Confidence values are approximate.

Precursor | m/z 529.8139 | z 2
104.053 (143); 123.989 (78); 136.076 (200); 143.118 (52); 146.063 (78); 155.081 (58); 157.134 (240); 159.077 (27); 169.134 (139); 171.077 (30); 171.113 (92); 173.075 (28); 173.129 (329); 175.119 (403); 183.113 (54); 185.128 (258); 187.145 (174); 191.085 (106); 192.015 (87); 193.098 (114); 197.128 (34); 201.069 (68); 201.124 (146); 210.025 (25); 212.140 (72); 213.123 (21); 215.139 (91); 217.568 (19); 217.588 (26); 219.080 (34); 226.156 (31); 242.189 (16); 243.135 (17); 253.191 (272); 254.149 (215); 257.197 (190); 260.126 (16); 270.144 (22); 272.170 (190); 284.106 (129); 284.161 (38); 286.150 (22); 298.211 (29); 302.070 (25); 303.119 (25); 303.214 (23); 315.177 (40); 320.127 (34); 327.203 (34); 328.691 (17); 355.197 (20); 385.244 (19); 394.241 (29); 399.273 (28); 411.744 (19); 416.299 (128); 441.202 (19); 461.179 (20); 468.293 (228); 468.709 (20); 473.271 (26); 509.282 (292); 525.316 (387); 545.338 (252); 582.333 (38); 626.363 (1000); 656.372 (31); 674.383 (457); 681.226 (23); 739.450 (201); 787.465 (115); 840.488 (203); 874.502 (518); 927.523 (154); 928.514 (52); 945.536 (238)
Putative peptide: IASLEERLK
Reliability: 98%
Theoretical neutral mass: 1057.6132 Da | Precursor mass error: +0.1 ppm | Bond coverage: 6 of 8 | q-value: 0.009 | Protein's organism: Ixodes scapularis | Residues whose order the peaks leave open: R7-K9
Peak identities:
157.134,a_2
185.128,b_2
254.149,b_3-H2O
328.691,y_5-H2O(2+)
385.244,b_4
394.241,y_6(2+)
399.273,y_3-NH3
416.299,y_3
473.271,y_8(2+)
545.338,y_4
656.372,y_5-H2O
674.383,y_5
787.465,y_6
874.502,y_7
927.523,y_8-H2O
928.514,y_8-NH3
945.536,y_8
Probably co-isolated: MSTITGPVPR/2 at m/z 529.79, with y_1 175.119, b_2 219.080, y_2 272.170, b_3 320.127, y_4 468.293, y_5 525.316, y_6 626.363, y_7 739.450, y_8 840.488

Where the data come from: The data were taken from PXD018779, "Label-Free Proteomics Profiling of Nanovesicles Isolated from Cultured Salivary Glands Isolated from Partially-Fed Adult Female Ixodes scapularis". In terms of species, the sample is from Ixodes scapularis. Extracellular vesicles secreted by ex vivo cultured salivary glands of partially fed adult female Ixodes scapularis were purified on a sucrose density gradient and their protein cargo was characterised by label-free proteomics. This is a descriptive cargo catalogue from two independent vesicle preparations, with no compared conditions. Sample conditions: material: salivary gland extracellular vesicles; time: partially fed adult female, 24 hours ex vivo culture; medium: L15C300 vesicle-free medium; extract: sucrose gradient vesicle fraction. Digestion of the proteins employed trypsin. Analysis was carried out on Q Exactive HF.